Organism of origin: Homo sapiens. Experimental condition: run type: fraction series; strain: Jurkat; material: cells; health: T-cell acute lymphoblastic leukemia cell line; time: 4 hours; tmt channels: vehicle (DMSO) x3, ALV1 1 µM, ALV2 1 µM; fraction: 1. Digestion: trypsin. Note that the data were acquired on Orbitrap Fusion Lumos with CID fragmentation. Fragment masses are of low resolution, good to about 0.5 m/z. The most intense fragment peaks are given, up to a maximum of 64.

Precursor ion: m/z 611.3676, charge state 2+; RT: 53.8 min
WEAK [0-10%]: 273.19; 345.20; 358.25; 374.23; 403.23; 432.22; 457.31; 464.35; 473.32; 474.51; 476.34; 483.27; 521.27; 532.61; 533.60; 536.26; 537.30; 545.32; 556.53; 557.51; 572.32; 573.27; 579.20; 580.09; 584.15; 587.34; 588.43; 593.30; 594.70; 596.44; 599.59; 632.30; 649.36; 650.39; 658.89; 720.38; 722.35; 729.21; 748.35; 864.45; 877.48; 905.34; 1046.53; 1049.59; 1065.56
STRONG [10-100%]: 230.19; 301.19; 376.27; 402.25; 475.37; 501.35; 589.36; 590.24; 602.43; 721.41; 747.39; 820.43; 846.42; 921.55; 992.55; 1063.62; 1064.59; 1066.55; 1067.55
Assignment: [TMT6plex]-ATVMDVK[TMT6plex] (prob. 99%)
Elemental formula: C48[13C]8H98N10[15N]2O15S; Calculated mass: 1220.7204 Da; Mass error: +0.2 ppm; Intensity explained: 64%; Cleavages seen: 6 of 6; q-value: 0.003; Protein's organism: Homo sapiens
Assignments: 273.19 (a1) | 301.19 (b1) | 358.25 (y1-H2O) | 374.23 (a2) | 376.27 (y1) | 402.25 (b2) | 403.23 (b2 isotope) | 457.31 (y2-H2O) | 473.32 (a3) | 475.37 (y2) | 476.34 (y2 isotope) | 483.27 (b3-H2O) | 501.35 (b3) | 572.32 (y3-H2O) | 573.27 (y3-NH3) | 590.24 (y3) | 602.43 (prec-H2O^2+) | 632.30 (b4) | 721.41 (y4) | 722.35 (y4 isotope) | 747.39 (b5) | 748.35 (b5 isotope) | 820.43 (y5) | 846.42 (b6) | 921.55 (y6)